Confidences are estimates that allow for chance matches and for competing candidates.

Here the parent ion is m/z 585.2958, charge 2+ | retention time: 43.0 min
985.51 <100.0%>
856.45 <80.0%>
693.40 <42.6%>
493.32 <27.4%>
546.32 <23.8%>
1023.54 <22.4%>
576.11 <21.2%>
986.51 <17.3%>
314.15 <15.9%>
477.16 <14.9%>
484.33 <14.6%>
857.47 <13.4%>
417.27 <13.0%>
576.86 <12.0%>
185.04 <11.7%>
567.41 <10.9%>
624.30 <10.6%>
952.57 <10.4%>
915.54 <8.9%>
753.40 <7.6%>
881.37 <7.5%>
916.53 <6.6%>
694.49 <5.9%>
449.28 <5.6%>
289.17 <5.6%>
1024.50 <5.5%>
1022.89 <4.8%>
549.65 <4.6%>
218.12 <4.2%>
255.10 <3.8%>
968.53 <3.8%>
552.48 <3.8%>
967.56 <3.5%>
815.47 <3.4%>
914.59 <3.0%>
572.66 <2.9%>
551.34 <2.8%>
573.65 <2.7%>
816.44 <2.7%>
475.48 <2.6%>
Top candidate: AIEYFEQAAK (99%)
Chemical formula: C54H80N12O17
Monoisotopic mass: 1168.5764 Da
Precursor mass error: +0.5 ppm
Share of listed intensity explained: 87%
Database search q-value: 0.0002
From protein: Tetratricopeptide repeat protein (CD630_07140, Q189R1)
Protein positions: 319-328
Taxon: Clostridioides difficile
Order taken from the database: A1-I2
Interpreted peaks:
985.51 <100.0%> y8
856.45 <80.0%> y7
693.40 <42.6%> y6
493.32 <27.4%> y8++
546.32 <23.8%> y5
1023.54 <22.4%> b9
576.11 <21.2%> precursor-H2O++
986.51 <17.3%> y8 13C
314.15 <15.9%> b3
477.16 <14.9%> b4
484.33 <14.6%> y8-H2O++
857.47 <13.4%> y7 13C
417.27 <13.0%> y4
576.86 <12.0%> ?
185.04 <11.7%> b2
567.41 <10.9%> ?
624.30 <10.6%> b5
952.57 <10.4%> b8
915.54 <8.9%> ?
753.40 <7.6%> b6
881.37 <7.5%> b7
916.53 <6.6%> ?
694.49 <5.9%> y6 13C
449.28 <5.6%> a4
289.17 <5.6%> y3
1024.50 <5.5%> b9 13C
1022.89 <4.8%> ?
549.65 <4.6%> ?
218.12 <4.2%> y2
255.10 <3.8%> ?
968.53 <3.8%> y8-NH3
552.48 <3.8%> ?
967.56 <3.5%> y8-H2O
815.47 <3.4%> ?
914.59 <3.0%> ?
572.66 <2.9%> ?
551.34 <2.8%> ?
573.65 <2.7%> ?
816.44 <2.7%> ?
475.48 <2.6%> ?

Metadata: Organism of origin: Clostridioides difficile 630. Sample details: strain: 630Δerm; material: cells; extract: cytosolic protein fraction; medium: brain heart infusion (BHI) complex medium; time: late exponential phase; internal standard: 15N-labelled cells grown on 15N-CDCM. Protein digestion was performed with trypsin. Spectra were acquired by CID fragmentation; the instrument was LTQ Orbitrap Velos. Low-resolution MS/MS; allow 0.5 m/z on fragment masses.